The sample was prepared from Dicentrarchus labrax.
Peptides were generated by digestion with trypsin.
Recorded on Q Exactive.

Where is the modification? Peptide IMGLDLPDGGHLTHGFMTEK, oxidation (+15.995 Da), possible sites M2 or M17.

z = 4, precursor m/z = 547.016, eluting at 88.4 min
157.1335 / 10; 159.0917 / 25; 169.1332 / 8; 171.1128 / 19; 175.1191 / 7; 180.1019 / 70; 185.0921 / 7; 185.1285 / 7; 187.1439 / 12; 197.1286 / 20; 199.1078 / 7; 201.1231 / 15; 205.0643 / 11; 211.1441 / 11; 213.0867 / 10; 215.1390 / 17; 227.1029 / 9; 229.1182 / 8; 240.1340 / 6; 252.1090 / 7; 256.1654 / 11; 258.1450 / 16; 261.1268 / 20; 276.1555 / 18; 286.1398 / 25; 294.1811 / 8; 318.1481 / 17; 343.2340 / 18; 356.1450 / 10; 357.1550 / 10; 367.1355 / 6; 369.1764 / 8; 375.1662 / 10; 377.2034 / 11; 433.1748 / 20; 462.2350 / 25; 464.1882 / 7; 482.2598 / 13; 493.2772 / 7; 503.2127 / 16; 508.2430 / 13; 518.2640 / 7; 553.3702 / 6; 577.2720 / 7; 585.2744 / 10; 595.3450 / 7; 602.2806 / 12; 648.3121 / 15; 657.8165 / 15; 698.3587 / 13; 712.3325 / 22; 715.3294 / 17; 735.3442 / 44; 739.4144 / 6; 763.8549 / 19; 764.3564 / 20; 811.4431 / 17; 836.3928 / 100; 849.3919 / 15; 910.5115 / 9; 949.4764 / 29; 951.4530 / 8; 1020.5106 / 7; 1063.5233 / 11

Ion evidence (b(2) at 261.1268, y(6) at 712.3325 and y(14)++ at 763.8549) fits M2, not M17. The site of modification is M2; the peptide is IM[+15.9949]GLDLPDGGHLTHGFMTEK.

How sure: 0.99
Interpreted peaks:
276.1555	y(2)
377.2034	y(3)
508.2430	y(4)
712.3325	y(6)
849.3919	y(7)
1063.5233	y(9)
657.8165	y(12)++
715.3294	y(13)++
763.8549	y(14)++
261.1268	b(2)
318.1481	b(3)
258.1450	y(2)-H2O
180.1019	y(3)-H2O++
197.1286	b(2)-CH4SO
482.2598	b(5)-CH4SO
595.3450	b(6)-CH4SO
252.1090	int(GGH)
286.1398	int(GLD)
367.1355	int(DGGH)
433.1748	int(M[+15.9949]GLD)
464.1882	int(PDGGH)
577.2720	int(PDGGHL)
764.3564	y(14)++ isotope
Probable second peptide in the scan: AAITSWWEK, 2+, precursor 546.28. Ions: b(3) 256.1654, y(3) 462.2350, y(4) 648.3121, y(5) 735.3442, y(6) 836.3928, y(7) 949.4764, y(8) 1020.5106